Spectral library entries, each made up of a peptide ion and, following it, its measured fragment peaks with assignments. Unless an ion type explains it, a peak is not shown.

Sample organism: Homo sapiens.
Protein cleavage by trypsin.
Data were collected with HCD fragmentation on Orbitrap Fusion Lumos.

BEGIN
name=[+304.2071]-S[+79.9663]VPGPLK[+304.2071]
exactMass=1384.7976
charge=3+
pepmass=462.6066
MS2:
ion at 725.353, 19 = b(4)+
ion at 718.476, 27 = y(4)+
ion at 697.357, 1 = a(4)+
ion at 661.455, 20 = y(3)+
ion at 627.377, 50 = b(4)-H3PO4+
ion at 571.280, 7 = b(2)+
ion at 570.355, 2 = b(3)-H3PO4+
ion at 564.403, 47 = y(2)+
ion at 543.285, 1 = a(2)+
ion at 473.304, 100 = b(2)-H3PO4+
ion at 472.212, 2 = b(1)+
ion at 451.319, 83 = y(1)+
ion at 408.269, 8 = y(5)++
ion at 365.218, 1 = internal-PGPL
ion at 359.742, 2 = y(4)++
ion at 331.232, 29 = y(3)++
ion at 305.214, 12 = cleaved tag
ion at 268.165, 1 = internal-GPL
ion at 252.134, 3 = internal-PGP
ion at 211.144, 5 = internal-PL
ion at 183.149, 23 = internal-PL-CO
ion at 155.081, 11 = internal-PG
END
Reliability: high, 99%

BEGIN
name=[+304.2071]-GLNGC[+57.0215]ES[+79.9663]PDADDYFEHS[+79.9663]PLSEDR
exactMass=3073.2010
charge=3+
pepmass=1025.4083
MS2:
ion at 1662.702, 8 = y(14)-H3PO4+
ion at 1517.646, 10 = b(12)-H3PO4+
ion at 1459.599, 7 = y(11)+
ion at 1402.624, 8 = b(11)-H3PO4+
ion at 1216.555, 16 = b(9)-H3PO4+
ion at 1198.544, 18 = y(10)-H3PO4+
ion at 1131.441, 12 = y(9)-H2O+
ion at 1051.477, 20 = y(9)-H3PO4+
ion at 1047.446, 8 = b(16)-H3PO4++
ion at 1020.410, 7 = y(8)+
ion at 1004.477, 50 = b(7)-H3PO4+
ion at 992.746, 17 = prec-H3PO4+++
ion at 937.892, 10 = y(16)-H3PO4++
ion at 935.455, 19 = b(6)+
ion at 922.435, 36 = y(8)-H3PO4+
ion at 883.356, 9 = y(7)+
ion at 880.844, 7 = y(14)++
ion at 831.853, 7 = y(14)-H3PO4++
ion at 806.413, 28 = b(5)+
ion at 789.391, 7 = b(5)-NH3+
ion at 787.811, 8 = y(12)++
ion at 785.377, 30 = y(7)-H3PO4+
ion at 778.810, 7 = y(12)-H2O++
ion at 730.798, 8 = y(11)++ M+1
ion at 730.300, 7 = y(11)++
ion at 716.356, 100 = y(6)+
ion at 698.345, 11 = y(6)-H2O+
ion at 681.309, 7 = y(11)-H3PO4++
ion at 648.766, 8 = y(10)++
ion at 646.384, 13 = b(4)+
ion at 589.362, 26 = b(3)+
ion at 514.177, 7 = internal-PDADD
ion at 510.710, 16 = y(8)++
ion at 506.219, 28 = y(4)+
ion at 475.320, 9 = b(2)+
ion at 461.722, 13 = y(8)-H3PO4++
ion at 419.188, 12 = y(3)+
ion at 362.235, 7 = b(1)+
ion at 290.145, 26 = y(2)+
ion at 175.118, 35 = y(1)+
ion at 136.075, 7 = imm Y
ion at 110.071, 10 = imm H
END
Reliability: high, 99%

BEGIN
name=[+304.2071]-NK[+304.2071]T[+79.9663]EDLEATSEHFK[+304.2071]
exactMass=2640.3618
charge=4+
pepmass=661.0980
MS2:
ion at 1052.567, 6 = y(6)+
ion at 953.966, 10 = b(11)++
ion at 951.520, 7 = y(5)+
ion at 944.960, 7 = b(11)-H2O++
ion at 904.979, 25 = b(11)-H3PO4++
ion at 880.441, 6 = b(10)-H2O++
ion at 796.942, 7 = b(9)-H3PO4++
ion at 759.887, 18 = b(7)++
ion at 746.418, 14 = b(8)-H3PO4++
ion at 735.447, 24 = y(3)+
ion at 710.899, 18 = b(7)-H3PO4++
ion at 695.367, 11 = b(6)++
ion at 683.369, 10 = y(9)++
ion at 656.845, 13 = prec-NH3++++
ion at 656.595, 10 = prec-H2O++++
ion at 638.824, 16 = b(5)++
ion at 636.854, 100 = prec-H3PO4++++ M+1
ion at 636.603, 88 = prec-H3PO4++++
ion at 598.388, 83 = y(2)+
ion at 589.836, 18 = b(5)-H3PO4++
ion at 562.306, 8 = y(7)++
ion at 476.264, 9 = y(5)++
ion at 467.802, 12 = b(3)-H3PO4++
ion at 451.319, 73 = y(1)+
ion at 426.282, 7 = b(2)++
ion at 368.227, 43 = y(3)++
ion at 305.214, 11 = cleaved tag
ion at 120.080, 6 = imm F
ion at 110.071, 31 = imm H
END
Reliability: high, 99%

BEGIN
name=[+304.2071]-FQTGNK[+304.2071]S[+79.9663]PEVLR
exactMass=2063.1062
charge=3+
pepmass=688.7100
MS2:
ion at 852.453, 2 = b(5)+
ion at 839.972, 2 = b(10)-H3PO4++
ion at 839.427, 2 = b(9)++
ion at 790.438, 3 = b(9)-H3PO4++
ion at 757.932, 2 = y(11)-H3PO4++
ion at 693.904, 2 = y(10)-H3PO4++
ion at 682.704, 3 = prec-H2O+++
ion at 677.391, 18 = b(7)-H3PO4++
ion at 656.050, 100 = prec-H3PO4+++
ion at 642.882, 2 = b(6)++
ion at 613.366, 19 = y(5)+
ion at 452.283, 2 = b(1)+
ion at 387.271, 4 = y(3)+
ion at 305.214, 4 = cleaved tag
ion at 288.202, 3 = y(2)+
ion at 175.119, 6 = y(1)+
END
Reliability: high, 99%